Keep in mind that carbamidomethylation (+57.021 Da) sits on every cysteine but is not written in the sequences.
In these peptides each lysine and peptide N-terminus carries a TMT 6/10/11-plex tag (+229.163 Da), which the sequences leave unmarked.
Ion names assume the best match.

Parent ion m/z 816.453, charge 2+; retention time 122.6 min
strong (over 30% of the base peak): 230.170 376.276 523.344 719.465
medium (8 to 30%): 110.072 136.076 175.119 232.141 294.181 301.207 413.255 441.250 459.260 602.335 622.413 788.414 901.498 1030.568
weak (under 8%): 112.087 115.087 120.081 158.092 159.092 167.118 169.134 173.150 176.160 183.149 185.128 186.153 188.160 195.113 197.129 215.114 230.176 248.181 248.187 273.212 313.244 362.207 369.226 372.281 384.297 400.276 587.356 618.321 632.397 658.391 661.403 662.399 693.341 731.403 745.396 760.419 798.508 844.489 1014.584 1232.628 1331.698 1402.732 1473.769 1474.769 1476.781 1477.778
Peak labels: 175.12: y1, 232.14: y2, 618.32: y6, 731.40: y7, 844.49: y8, 1030.57: y9, 1232.63: y11, 1331.70: y12, 301.21: b1, 400.28: b2, 602.34: b4, 788.41: b5, 901.50: b6, 1014.58: b7, 158.09: y1-NH3, 215.11: y2-NH3, 273.21: a1, 372.28: a2, 760.42: a5, 413.26: internal WLI, 112.09: imm. R-NH3, 159.09: imm. W, 230.17: tag ion
Leading candidate: AVSDWLIASVEGR
Chance of being right: 0.99
Modified residues: only the fixed ones; Molecular formula: C70[13C]4H119N18[15N]O22; Share of listed intensity explained: 34%; Bond coverage: 8 of 12; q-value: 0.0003; Protein: BOS complex subunit NCLN (NCLN, Q969V3); Species: Homo sapiens

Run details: Species sampled: Homo sapiens. Conditions of this sample: run type: fraction series; material: cells; fraction: 5. The sample was digested using trypsin. Fragmentation: HCD; instrument: Q Exactive HF.